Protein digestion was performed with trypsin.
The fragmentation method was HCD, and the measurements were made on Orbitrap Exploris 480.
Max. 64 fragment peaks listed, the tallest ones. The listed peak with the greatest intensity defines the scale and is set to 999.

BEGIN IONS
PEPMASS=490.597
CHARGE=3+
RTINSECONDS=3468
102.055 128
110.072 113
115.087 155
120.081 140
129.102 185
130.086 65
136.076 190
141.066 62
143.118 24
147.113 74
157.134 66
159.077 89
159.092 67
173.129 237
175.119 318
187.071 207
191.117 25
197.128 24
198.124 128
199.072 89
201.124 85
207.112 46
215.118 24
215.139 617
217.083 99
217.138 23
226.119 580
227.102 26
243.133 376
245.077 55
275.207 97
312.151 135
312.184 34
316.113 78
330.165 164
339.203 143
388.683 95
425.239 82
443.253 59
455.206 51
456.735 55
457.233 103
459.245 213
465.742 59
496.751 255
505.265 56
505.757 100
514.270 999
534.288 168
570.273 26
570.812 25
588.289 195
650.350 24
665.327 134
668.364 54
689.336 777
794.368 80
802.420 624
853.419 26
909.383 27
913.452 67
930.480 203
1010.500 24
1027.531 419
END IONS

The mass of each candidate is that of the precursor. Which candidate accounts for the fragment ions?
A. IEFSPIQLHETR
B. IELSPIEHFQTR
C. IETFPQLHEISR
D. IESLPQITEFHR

Pick D, IESLPQITEFHR. Ion matches (b and y): 2 for A, 7 for B, 2 for C and 14 for D.

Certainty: very strong, 99%
Fragment assignments: 102.055 (E immonium), 110.072 (H immonium), 120.081 (F immonium), 173.129 (int(SL-CO)), 175.119 (y1), 198.124 (int(PQ-CO)), 199.072 (int(ES-H2O)), 201.124 (int(SL)), 215.139 (a2), 217.083 (int(ES)), 226.119 (int(PQ)), 243.133 (b2), 330.165 (b3), 339.203 (int(LPQ)), 425.239 (b4-H2O), 443.253 (b4), 456.735 (y7-H2O++), 457.233 (y7-NH3++), 459.245 (y3), 465.742 (y7++), 505.265 (y8-H2O++), 505.757 (y8-NH3++), 514.270 (y8++), 570.273 (y4-H2O), 570.812 (y9++), 588.289 (y4), 650.350 (b6-H2O), 668.364 (b6), 689.336 (y5), 802.420 (y6), 913.452 (y7-NH3), 930.480 (y7), 1010.500 (y8-NH3), 1027.531 (y8)